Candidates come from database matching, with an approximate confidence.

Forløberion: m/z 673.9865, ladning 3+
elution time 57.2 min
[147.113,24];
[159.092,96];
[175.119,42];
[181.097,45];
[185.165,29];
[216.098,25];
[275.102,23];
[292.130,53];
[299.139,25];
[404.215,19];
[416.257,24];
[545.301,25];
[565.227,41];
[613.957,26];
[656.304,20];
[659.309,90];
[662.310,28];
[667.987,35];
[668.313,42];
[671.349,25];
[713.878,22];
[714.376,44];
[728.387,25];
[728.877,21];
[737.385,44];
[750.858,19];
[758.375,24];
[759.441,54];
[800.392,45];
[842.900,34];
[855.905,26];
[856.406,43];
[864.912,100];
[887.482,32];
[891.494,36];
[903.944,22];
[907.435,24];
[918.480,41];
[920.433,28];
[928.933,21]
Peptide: YQEVTNNLEFAKELQR with a calcium ion in place of two protons (+37.947 Da) (unlocalised) (probable, 90%)
Protein match: Caprin-1 (Caprin1, Q60865)
Peak labels:
- 175.119: y1
- 275.102: b2-NH3
- 292.130: b2
- 416.257: y3
- 545.301: y4
- 667.987: p-H2O(3+)
- 668.313: p-NH3(3+)
- 750.858: y12(2+)
- 800.392: y13(2+)
- 855.905: y14-H2O(2+)
- 856.406: y14-NH3(2+)
- 864.912: y14(2+)
- 891.494: y7
- 920.433: y15-NH3(2+)
- 928.933: y15(2+)

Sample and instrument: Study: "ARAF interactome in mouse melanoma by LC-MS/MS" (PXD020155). Organism(s): Mus musculus. Experimental condition: strain: NRAS-mutated mouse melanoma cells; material: cultured melanoma cells; medium: HAM F-12 with 10% fetal bovine serum; extract: anti-ARAF immunoprecipitation, on-bead tryptic digest. Proteins were cut into peptides with trypsin. Mass spectrometer Q Exactive HF-X, fragmentation HCD.